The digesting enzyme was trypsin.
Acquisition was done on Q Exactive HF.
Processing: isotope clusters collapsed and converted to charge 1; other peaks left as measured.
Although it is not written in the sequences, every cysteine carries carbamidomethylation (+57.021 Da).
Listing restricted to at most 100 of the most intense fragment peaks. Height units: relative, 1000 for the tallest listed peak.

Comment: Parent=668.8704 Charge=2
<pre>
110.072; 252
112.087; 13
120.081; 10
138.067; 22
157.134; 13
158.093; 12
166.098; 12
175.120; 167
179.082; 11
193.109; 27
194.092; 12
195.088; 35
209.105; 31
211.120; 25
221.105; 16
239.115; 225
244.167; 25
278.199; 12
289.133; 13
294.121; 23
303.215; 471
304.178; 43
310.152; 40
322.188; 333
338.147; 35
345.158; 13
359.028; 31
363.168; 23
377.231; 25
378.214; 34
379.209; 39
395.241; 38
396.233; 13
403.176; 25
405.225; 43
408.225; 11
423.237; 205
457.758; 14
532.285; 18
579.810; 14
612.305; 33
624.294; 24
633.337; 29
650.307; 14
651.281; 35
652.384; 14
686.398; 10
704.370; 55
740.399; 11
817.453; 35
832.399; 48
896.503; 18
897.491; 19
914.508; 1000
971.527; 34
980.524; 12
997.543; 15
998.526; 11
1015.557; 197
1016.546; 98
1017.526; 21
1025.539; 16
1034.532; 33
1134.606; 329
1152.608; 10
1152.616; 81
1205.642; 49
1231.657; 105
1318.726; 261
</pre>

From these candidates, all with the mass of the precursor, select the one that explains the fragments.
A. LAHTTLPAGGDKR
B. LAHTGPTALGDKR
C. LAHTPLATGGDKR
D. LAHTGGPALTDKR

Best fit: C
Matched fragment ions of the b and y series: 10 for A, 9 for B, 13 for C and 9 for D.

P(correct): 0.99
Labelled peaks: imm(H) (110.072), imm(R-NH3) (112.087), a2 (157.134), y1-NH3 (158.093), y1 (175.120), internal AH (209.105), internal HT-CO (211.120), internal HT-H2O (221.105), internal HT (239.115), y2 (303.215), b3-H2O (304.178), internal AHT (310.152), b3 (322.188), a4 (395.241), b4-H2O (405.225), b4 (423.237), y9++ (457.758), y5 (532.285), y6 (633.337), b7-H2O (686.398), y7 (704.370), y8 (817.453), y9-H2O (896.503), y9 (914.508), y10-H2O (997.543), y10-NH3 (998.526), y10 (1015.557), b11 (1034.532), y11-H2O (1134.606), y11 (1152.608), y12-H2O (1205.642)